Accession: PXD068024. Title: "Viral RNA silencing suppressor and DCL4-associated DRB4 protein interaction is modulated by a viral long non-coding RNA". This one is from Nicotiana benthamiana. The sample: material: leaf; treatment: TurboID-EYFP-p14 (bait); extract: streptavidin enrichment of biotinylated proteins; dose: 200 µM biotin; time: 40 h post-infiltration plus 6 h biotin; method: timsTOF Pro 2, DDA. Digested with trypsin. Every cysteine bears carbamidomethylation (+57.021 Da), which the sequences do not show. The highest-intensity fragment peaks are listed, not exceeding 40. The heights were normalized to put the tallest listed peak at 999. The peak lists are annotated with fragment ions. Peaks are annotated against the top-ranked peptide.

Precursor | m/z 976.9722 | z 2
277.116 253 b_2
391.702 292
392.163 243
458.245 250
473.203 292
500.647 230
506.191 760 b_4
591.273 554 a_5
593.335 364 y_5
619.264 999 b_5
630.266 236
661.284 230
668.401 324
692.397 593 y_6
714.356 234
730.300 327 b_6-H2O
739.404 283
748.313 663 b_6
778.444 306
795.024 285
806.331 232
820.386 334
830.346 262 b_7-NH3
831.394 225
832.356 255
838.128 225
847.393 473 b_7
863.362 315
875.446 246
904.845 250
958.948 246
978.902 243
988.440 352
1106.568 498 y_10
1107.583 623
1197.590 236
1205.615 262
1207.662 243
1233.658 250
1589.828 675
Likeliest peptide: FENDIEVGEEVVLMTTK
Confidence in the match: very likely
Molecular formula: C85H137N19O31S
Calculated mass: 1951.9449 Da
Explained intensity: 41%
Bonds covered: 7 of 16
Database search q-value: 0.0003
Precursor neutral mass: 1951.930 Da
Stretches of unproven order: F1-E2, N3-D4, G8-V11, L13-K17